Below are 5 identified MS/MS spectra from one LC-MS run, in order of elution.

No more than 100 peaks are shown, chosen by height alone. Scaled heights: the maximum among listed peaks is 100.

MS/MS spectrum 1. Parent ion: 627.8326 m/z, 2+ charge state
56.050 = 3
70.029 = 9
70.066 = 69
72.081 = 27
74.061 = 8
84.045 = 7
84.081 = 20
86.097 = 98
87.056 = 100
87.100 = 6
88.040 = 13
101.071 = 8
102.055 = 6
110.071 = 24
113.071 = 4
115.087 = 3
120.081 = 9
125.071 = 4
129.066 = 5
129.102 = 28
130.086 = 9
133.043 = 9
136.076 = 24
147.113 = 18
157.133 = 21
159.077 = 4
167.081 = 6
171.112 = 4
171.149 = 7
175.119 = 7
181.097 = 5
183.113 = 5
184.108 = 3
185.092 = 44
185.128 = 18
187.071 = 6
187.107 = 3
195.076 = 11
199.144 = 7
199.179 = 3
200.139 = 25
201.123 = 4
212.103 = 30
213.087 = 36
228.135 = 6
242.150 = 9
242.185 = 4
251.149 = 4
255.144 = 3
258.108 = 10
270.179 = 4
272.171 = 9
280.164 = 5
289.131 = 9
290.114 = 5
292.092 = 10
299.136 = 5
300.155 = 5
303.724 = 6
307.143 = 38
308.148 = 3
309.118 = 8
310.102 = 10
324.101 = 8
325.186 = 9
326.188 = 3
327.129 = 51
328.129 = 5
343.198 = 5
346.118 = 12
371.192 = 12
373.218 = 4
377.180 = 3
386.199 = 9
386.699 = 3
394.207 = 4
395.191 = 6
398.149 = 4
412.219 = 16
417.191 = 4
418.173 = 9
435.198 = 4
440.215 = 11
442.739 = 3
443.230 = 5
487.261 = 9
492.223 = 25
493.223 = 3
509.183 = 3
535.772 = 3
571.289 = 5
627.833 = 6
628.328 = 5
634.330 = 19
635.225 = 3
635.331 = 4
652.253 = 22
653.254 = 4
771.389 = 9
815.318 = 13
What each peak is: y1 (175.119), y2 (272.171), y3 (373.218), y4 (487.261), y5 (634.330), y6 (771.389), y6 2+ (386.199), y7 2+ (442.739), y9 2+ (535.772), y10 2+ (571.289), b2 (185.128), b3 (242.150), b4 (371.192), y2-NH3 (255.144), a2 (157.133), a4 (343.198), prec 2+ (627.833), int. AGE (258.108), int. GEL (300.155), immonium P (70.066), immonium T (74.061), immonium E-H2O (84.045), immonium L/I (86.097), immonium N (87.056), immonium E (102.055), immonium H (110.071), immonium F (120.081), immonium L/I isotope (87.100), y6 2+ isotope (386.699), y5 isotope (635.331)
Best hit: IAGELHFNTPR [99%]

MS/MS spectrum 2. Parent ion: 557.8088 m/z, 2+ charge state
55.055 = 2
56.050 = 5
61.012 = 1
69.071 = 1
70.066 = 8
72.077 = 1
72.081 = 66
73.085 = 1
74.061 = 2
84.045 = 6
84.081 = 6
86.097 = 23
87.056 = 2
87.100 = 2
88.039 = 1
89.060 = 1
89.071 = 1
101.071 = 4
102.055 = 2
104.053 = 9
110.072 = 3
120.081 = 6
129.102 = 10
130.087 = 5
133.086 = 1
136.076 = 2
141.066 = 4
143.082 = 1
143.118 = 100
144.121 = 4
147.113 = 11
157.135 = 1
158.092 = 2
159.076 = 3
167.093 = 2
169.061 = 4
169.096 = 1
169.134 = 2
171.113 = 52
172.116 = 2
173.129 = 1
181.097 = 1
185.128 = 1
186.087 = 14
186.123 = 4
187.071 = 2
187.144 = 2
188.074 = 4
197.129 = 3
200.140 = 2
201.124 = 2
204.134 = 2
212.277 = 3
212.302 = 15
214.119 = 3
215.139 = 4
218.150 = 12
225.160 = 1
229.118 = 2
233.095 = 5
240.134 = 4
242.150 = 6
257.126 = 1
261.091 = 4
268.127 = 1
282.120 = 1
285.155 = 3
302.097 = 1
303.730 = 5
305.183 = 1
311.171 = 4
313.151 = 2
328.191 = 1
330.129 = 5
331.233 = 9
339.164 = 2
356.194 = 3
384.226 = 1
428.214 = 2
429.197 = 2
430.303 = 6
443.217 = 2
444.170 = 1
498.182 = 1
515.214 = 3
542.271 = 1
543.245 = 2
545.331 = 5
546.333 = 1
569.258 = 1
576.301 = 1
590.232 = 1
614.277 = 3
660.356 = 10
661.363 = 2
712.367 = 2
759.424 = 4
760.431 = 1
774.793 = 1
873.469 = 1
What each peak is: y1 (147.113), y2 (218.150), y3 (331.233), y4 (430.303), y5 (545.331), y6 (660.356), y7 (759.424), y8 (873.469), b2 (171.113), b3 (242.150), b4 (356.194), y1-H2O (129.102), y1-NH3 (130.087), y2-H2O (200.140), y2-NH3 (201.124), b4-NH3 (339.164), a2 (143.118), int. IA-CO (157.135), int. AN-CO (158.092), int. IA (185.128), int. AN (186.087), int. NV-CO (186.123), int. NV (214.119), int. VAN (285.155), int. VN(+0.98)D (330.129), int. VANV (384.226), int. VN(+0.98)DV (429.197), int. N(+0.98)DVI (443.217), int. NVN(+0.98)D (444.170), immonium V (72.081), immonium K-NH3 (84.081), immonium L/I (86.097), immonium N (87.056), immonium D (88.039), immonium V isotope (73.085), immonium L/I isotope (87.100), a2 isotope (144.121), b2 isotope (172.116), y5 isotope (546.333), y6 isotope (661.363), y7 isotope (760.431)
Best hit: AVANVN(+0.98)DVIAK [99%]

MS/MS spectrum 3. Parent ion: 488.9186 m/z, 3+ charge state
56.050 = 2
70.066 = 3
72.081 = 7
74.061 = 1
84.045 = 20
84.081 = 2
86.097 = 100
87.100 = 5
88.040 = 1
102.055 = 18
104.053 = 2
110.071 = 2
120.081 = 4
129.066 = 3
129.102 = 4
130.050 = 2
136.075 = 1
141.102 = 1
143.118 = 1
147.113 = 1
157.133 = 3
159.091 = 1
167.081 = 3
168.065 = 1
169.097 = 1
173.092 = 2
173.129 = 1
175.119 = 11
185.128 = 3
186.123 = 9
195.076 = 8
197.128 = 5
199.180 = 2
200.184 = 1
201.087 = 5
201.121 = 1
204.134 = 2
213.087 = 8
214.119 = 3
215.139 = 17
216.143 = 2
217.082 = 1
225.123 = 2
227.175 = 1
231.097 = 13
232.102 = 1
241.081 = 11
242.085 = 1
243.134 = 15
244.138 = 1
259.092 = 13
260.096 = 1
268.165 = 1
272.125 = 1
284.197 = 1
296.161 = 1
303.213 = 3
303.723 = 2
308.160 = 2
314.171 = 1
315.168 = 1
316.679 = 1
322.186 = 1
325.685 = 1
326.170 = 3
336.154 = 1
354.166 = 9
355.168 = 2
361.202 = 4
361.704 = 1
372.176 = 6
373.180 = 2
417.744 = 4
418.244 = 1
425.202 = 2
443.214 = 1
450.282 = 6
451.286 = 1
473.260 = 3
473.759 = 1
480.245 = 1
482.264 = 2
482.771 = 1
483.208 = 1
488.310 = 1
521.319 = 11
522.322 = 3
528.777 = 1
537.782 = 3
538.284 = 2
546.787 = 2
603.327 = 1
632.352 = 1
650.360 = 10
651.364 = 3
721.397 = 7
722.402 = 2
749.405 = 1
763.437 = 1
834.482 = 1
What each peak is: y1 (175.119), y2 (303.213), y3 (450.282), y4 (521.319), y5 (650.360), y5 2+ (325.685), y6 (721.397), y6 2+ (361.202), y7 (834.482), y7 2+ (417.744), y8 2+ (482.264), y9 2+ (546.787), y10 2+ (603.327), b2 (259.092), b3 (372.176), y5-H2O (632.352), y5-H2O 2+ (316.679), y8-H2O 2+ (473.260), y9-H2O 2+ (537.782), b2-H2O (241.081), b3-H2O (354.166), b4-H2O (483.208), a1 (102.055), a2 (231.097), int. LA-CO (157.133), int. AE-CO (173.092), int. LA (185.128), int. AE (201.087), int. EL-CO (215.139), int. EL-H2O (225.123), int. EL (243.134), int. AEA (272.125), int. ELA-H2O (296.161), int. ELA (314.171), int. EELA (443.214), immonium E-H2O (84.045), immonium K-NH3 (84.081), immonium L/I (86.097), immonium F (120.081), immonium L/I isotope (87.100), int. EL-CO isotope (216.143), a2 isotope (232.102), b2-H2O isotope (242.085), int. EL isotope (244.138), b2 isotope (260.096), b3-H2O isotope (355.168), y6 2+ isotope (361.704), b3 isotope (373.180), y7 2+ isotope (418.244), y3 isotope (451.286), y8-H2O 2+ isotope (473.759), y4 isotope (522.322), y9-H2O 2+ isotope (538.284), y5 isotope (651.364), y6 isotope (722.402)
Best hit: EELEELAEAFKR at M+1 [99%]

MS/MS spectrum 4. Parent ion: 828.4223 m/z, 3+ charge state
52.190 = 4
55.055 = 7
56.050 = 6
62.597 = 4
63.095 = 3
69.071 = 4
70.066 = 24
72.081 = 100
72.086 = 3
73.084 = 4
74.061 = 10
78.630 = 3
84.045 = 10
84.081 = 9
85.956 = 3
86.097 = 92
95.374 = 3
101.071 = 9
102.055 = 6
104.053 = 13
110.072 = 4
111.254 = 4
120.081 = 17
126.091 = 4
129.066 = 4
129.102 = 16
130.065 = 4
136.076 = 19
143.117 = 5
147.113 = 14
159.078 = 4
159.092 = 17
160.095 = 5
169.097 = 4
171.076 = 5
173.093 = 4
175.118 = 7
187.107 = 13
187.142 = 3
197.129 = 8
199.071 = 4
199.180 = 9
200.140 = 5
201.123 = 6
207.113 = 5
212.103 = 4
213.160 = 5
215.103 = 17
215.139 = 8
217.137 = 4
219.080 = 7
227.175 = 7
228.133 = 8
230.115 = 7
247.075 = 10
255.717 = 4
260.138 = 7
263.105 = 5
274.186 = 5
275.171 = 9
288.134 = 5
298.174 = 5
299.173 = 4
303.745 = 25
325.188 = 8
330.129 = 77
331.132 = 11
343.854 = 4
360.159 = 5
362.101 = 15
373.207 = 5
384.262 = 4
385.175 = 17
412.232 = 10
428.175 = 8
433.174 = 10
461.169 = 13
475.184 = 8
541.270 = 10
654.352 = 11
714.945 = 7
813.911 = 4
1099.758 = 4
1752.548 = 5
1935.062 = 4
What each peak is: y1 (147.113), y1 2+ (74.061), y3 (275.171), y4 (412.232), y5 (541.270), y6 (654.352), b2 (215.103), b3 (330.129), b4 (461.169), y1-H2O (129.102), y2-H2O (200.140), y2-NH3 (201.123), a2 (187.107), a4 (433.174), int. AG (129.066), int. GT (159.078), int. TA (173.093), int. TI-CO (187.142), int. TI-H2O (197.129), int. TQ-H2O (212.103), int. LV (213.160), int. TI (215.139), int. DM-CO (219.080), int. TQ (230.115), int. DM (247.075), int. DMI (360.159), int. DDM (362.101), int. GTIT (373.207), int. DDMI (475.184), immonium V (72.081), immonium E-H2O (84.045), immonium K-NH3 (84.081), immonium L/I (86.097), immonium Q (101.071), immonium E (102.055), immonium M (104.053), immonium H (110.072), immonium V isotope (73.084), b3 isotope (331.132)
Best hit: VDDMIDTAGTITQGAQLVLEHGAK [90%]

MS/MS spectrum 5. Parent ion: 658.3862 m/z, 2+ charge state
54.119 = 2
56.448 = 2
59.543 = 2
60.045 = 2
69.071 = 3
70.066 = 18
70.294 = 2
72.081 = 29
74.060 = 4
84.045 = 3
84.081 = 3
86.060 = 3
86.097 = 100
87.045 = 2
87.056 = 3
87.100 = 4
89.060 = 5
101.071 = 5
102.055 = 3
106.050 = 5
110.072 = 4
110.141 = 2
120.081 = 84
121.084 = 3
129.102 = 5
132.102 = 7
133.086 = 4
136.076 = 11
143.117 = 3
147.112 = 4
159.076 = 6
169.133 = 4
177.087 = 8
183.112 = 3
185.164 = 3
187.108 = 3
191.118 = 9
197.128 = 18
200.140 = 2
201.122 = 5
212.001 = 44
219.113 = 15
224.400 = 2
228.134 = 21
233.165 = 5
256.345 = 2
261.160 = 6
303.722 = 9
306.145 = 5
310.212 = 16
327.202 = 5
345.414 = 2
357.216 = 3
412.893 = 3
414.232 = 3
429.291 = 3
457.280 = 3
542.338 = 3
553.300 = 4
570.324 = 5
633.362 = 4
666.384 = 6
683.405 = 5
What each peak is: y1 (106.050), y2 (177.087), y6 (633.362), b2 (228.134), b3 (327.202), b4 (414.232), b6 (570.324), b7 (683.405), y2-H2O (159.076), y3-H2O (306.145), b6-NH3 (553.300), b7-NH3 (666.384), a2 (200.140), int. PV-CO (169.133), int. VS (187.108), int. FA-CO (191.118), int. PV (197.128), int. FA (219.113), int. IF-CO (233.165), int. IF (261.160), int. VIP (310.212), int. SGVI (357.216), int. PVIF (457.280), immonium S (60.045), immonium P (70.066), immonium V (72.081), immonium L/I (86.097), immonium N (87.056), immonium F (120.081), immonium L/I isotope (87.100), immonium F isotope (121.084)
Best hit: LNVSGVIPVIFAS [99%]

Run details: Taxon: Fructobacillus tropaeoli. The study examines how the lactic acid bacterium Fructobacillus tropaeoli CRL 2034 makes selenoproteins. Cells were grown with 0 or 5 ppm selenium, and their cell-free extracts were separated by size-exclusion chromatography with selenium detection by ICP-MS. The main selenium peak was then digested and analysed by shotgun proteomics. Conditions of this sample: strain: CRL 2034; material: cell-free extract; medium: MRSf; time: 24 h growth; extract: size-exclusion chromatography selenium peak fraction, trypsin digest. Peptides were generated by digestion with trypsin. Fragmentation by HCD; spectra measured on Q Exactive HF.